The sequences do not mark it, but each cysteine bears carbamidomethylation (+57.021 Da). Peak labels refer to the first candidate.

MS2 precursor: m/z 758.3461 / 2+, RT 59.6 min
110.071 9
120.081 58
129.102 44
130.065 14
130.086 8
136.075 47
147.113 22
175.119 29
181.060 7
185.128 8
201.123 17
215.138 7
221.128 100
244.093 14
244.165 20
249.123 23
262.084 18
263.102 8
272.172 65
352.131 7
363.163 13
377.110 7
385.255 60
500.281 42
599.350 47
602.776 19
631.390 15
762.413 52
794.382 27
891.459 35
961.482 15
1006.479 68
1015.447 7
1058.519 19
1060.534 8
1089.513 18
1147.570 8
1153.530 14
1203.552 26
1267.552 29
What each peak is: y1 +R (175.119), y2 +P (272.172), y3 +L (385.255), y4 +D (500.281), y5 +V (599.350), y6 +Y (762.413), y7 +E (891.459), y8 +D (1006.479), y10 +NM[Oxidation] (1267.552), b2 +TF (249.123), b3 +N (363.163), y9-CH4SO (1089.513), a2 (221.128), int. NM[Oxidation] (262.084), int. NM[Oxidation]D (377.110), imm. F (120.081), imm. Y (136.075)
Best candidate: TFNM[Oxidation]DEYVDLPR
How sure: confident, 99%
Competing matches: -
Modifications: oxidation on M4
Precursor error: +4.3 ppm
Cleavages seen: 10 of 11
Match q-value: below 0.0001
Source protein: Glucosamine-6-phosphate isomerase (100115436, A0A7M7GHZ8)
Position in protein: 68-79

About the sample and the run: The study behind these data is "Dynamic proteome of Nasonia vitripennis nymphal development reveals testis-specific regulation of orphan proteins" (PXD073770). The sample was prepared from Nasonia vitripennis. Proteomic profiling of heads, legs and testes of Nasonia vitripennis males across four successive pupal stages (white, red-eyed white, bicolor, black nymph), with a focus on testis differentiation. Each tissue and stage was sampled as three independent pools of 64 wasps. The proteins were cleaved with trypsin. The mass spectrometer used for acquisition was Q Exactive HF.